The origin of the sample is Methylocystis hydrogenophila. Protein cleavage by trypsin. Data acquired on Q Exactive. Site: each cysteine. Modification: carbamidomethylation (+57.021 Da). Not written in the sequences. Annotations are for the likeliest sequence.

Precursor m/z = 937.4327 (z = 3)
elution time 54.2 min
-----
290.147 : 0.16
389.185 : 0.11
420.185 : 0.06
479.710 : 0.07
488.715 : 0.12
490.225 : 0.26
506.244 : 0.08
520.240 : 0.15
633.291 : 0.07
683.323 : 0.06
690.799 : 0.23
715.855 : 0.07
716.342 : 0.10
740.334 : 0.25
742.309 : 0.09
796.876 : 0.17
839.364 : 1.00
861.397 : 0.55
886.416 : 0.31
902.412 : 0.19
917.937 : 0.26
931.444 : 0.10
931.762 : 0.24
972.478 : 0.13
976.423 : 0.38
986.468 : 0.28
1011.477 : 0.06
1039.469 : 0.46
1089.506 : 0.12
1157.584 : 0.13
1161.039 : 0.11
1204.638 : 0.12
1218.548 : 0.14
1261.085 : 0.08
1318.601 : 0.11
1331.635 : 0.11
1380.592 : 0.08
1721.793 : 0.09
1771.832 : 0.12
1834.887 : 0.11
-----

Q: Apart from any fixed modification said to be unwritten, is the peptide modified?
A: Negative.

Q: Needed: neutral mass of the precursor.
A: 2809.276 Da, i.e. (m/z − 1.00728) × 3.

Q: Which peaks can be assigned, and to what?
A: 290.147 y2 +DR; 490.225 y4 +AE; 742.309 y6 +HD; 839.364 y7 +P; 420.185 y7^2; 976.423 y8 +H; 488.715 y8^2; 1089.506 y9 +I; 1218.548 y10 +E; 1331.635 y11 +L; 715.855 y12^2 +V; 1771.832 y15 +PED; 886.416 y15^2; 902.412 b7; 1039.469 b8 +H; 520.240 b8^2; 633.291 b10^2 +PE; 1380.592 b11 +D; 690.799 b11^2; 740.334 b12^2 +V; 796.876 b13^2 +L; 1721.793 b14 +E; 861.397 b14^2; 1834.887 b15 +I; 917.937 b15^2; 986.468 b16^2 +H; 1161.039 b19^2 +PHD; 1261.085 b21^2 +AE; 1318.601 b22^2 +D; 479.710 y8-H2O^2; 1011.477 a8; 931.762 prec-NH3^3; 683.323 PEDVLE internal

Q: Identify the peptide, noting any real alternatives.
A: RTENSQWHPEDVLEIHPHDAEDR
Assignment confidence: secure, 99%
Close rivals: none close

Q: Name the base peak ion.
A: What appears at m/z 839.364 is y7, namely the last 7 residues (PHDAEDR), charge 1+.